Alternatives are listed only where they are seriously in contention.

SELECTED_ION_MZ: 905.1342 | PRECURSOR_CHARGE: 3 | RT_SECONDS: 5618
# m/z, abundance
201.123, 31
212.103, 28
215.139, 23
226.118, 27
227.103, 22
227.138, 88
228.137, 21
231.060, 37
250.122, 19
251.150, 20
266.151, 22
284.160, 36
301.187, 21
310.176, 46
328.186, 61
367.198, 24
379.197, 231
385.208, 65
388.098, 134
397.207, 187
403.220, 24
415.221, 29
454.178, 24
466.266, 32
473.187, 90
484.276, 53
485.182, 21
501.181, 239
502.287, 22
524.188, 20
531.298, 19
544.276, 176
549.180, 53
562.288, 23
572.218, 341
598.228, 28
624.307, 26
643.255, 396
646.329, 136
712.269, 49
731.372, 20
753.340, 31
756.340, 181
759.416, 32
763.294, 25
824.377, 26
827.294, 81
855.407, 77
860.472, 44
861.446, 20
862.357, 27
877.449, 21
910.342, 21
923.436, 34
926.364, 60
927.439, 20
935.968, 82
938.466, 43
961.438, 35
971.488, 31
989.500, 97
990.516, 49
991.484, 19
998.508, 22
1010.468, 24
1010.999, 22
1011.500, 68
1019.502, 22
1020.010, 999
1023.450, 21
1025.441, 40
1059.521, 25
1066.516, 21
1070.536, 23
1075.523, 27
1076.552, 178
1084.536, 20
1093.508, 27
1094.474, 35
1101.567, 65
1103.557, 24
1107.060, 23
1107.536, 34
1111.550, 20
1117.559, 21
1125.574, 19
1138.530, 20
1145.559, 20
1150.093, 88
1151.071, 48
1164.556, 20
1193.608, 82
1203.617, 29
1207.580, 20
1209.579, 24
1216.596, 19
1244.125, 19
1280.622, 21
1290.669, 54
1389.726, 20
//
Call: [Acetyl]-ALTSFLPAPTQLSQDQLEAEERAR
Chance of being right: 90%
Alternative assignments: none
Precursor mass error: +3.3 ppm | Cleavages seen: 11 of 23 | Protein match: SNW domain-containing protein 1 (Snw1, Q9CSN1) | Taxon: Mus musculus | Observed mass: 2712.381 Da | Residues whose order the peaks leave open: A1-L2, P9-Q14, Q16-E18, A19-E20, E21-R24
Labelled peaks: 1020.010 y18++; 397.207 b4-H2O; 1076.552 y19++; 544.276 b5-H2O; 1150.093 y20++; 227.138 b2; 935.968 y16++; 1193.608 y21++; 1011.500 y18-NH3++; 1101.567 y9; 328.186 b3; 310.176 b3-H2O; 971.488 y17++; 415.221 b4; 367.198 internal PAPT; 562.288 b5; 1010.999 y18-H2O++; 266.151 y4++; 927.439 y16-NH3++; 1084.536 y9-NH3; 731.372 y6; 1244.125 y22++; 531.298 y4; 1216.596 y10

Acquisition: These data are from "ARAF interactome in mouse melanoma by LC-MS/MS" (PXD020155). The origin of the sample is Mus musculus. Sample details: strain: NRAS-mutated mouse melanoma cells; material: cultured melanoma cells; medium: HAM F-12 with 10% fetal bovine serum; extract: anti-ARAF immunoprecipitation, on-bead tryptic digest. Proteolysis: trypsin. Instrument: Q Exactive HF-X (fragmentation by HCD).